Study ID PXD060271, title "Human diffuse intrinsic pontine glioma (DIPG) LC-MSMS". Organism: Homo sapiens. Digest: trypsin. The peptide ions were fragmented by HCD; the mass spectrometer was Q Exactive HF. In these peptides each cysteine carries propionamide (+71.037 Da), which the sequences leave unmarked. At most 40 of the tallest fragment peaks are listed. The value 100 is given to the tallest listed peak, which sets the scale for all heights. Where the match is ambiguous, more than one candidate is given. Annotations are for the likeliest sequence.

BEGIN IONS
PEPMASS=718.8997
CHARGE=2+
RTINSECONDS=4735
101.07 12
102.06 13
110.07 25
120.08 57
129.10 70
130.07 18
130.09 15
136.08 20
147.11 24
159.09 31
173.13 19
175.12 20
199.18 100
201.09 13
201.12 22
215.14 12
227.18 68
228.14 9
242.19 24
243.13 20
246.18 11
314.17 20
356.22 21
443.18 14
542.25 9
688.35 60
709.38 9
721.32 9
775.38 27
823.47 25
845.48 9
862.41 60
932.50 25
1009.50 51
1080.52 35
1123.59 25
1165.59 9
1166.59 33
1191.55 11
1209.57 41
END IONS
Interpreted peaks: y1 = 147.11 | y7 = 823.47 | y9 = 1123.59 | b2 = 201.12 | y1-H2O = 129.10 | y1-NH3 = 130.09 | a2 = 173.13 | imm(F) = 120.08 | imm(W) = 159.09
Top hit: LSINWSNFSLKK
ID confidence: probable
Modifications: none | Monoisotopic mass: 1435.7823 Da | Error: +1.7 ppm | Bonds covered: 4 of 11 | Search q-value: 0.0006 | From protein: Protein FAM193A (FAM193A, P78312) | Position in protein: 1248-1259 | Neutral mass: 1435.785 Da | Order taken from the database: L1-S2, N4-W5, S6-K11